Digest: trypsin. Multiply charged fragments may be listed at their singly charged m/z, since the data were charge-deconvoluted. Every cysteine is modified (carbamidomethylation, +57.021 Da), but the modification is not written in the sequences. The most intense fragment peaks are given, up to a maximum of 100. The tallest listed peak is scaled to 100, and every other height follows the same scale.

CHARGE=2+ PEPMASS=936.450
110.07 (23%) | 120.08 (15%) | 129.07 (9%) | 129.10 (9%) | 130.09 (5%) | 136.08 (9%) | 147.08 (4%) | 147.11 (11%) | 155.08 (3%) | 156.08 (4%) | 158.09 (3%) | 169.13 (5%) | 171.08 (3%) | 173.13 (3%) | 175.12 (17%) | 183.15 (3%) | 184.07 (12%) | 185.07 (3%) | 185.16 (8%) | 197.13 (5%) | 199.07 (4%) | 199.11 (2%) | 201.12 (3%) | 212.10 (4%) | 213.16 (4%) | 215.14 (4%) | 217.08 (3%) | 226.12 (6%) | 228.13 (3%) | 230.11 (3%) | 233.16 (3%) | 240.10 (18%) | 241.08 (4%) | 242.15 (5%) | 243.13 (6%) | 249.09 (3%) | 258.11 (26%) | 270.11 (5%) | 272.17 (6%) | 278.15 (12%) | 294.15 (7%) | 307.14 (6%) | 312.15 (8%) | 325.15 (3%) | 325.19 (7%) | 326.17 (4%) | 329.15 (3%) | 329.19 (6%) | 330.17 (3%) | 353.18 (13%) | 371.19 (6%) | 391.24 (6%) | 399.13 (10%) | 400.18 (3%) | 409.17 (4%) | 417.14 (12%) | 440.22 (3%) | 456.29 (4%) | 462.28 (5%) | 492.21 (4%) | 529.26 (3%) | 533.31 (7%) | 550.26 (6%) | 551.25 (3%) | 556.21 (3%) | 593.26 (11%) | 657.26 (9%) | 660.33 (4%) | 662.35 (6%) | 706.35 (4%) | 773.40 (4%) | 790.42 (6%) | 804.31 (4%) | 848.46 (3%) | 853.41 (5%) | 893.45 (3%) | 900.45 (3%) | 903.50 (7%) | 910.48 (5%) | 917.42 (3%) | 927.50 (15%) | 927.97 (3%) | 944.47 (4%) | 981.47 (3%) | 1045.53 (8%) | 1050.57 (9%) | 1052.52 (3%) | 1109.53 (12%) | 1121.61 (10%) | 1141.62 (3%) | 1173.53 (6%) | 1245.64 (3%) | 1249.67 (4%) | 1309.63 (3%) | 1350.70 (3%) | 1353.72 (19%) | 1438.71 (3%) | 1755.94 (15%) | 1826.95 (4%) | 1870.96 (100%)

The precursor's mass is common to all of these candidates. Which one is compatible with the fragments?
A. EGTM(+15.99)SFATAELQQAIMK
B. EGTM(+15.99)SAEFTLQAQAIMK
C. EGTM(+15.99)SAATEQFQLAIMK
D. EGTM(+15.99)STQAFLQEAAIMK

D

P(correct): 99%
Labelled peaks: 120.08 (imm(F)); 278.15 (y2); 417.14 (b4-H2O); 147.11 (y1); 1121.61 (y10); 129.10 (y1-H2O); 1050.57 (y9); 903.50 (y8); 533.31 (y5); 662.35 (y6); 790.42 (y7); 391.24 (y3); 462.28 (y4); 270.11 (b3-H2O); 130.09 (y1-NH3); 804.31 (b8-H2O); 1249.67 (y11); 1350.70 (y12)